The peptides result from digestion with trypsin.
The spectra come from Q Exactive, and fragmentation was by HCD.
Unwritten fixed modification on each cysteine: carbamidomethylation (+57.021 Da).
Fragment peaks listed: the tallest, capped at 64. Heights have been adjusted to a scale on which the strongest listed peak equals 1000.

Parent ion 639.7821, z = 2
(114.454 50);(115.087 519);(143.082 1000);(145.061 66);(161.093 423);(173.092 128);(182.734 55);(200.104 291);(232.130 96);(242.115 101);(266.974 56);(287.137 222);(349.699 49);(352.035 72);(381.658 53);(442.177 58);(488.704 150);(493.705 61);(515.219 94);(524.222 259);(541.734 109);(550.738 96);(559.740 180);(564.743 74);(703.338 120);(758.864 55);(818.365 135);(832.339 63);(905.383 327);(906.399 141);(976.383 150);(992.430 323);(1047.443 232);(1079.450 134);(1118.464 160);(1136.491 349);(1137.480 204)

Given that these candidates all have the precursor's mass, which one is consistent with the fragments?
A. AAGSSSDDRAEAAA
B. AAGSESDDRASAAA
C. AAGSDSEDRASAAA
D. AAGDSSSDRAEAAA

Choose A, AAGSSSDDRAEAAA. Compare the matched b and y ions: 15 for A, 12 for B, 12 for C and 11 for D.

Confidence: 98%
Annotated peaks:
- y2, 161.09
- y3, 232.13
- y7, 703.34
- y8, 818.37
- y9, 905.38
- y10, 992.43
- y11, 1079.45
- y12, 1136.49
- b2, 143.08
- b3, 200.10
- b4, 287.14
- b11, 1047.44
- b11^2+, 524.22
- b12, 1118.46
- b12^2+, 559.74
- b11-18^2+, 515.22
- b12-18^2+, 550.74
- a2, 115.09
- GS internal, 145.06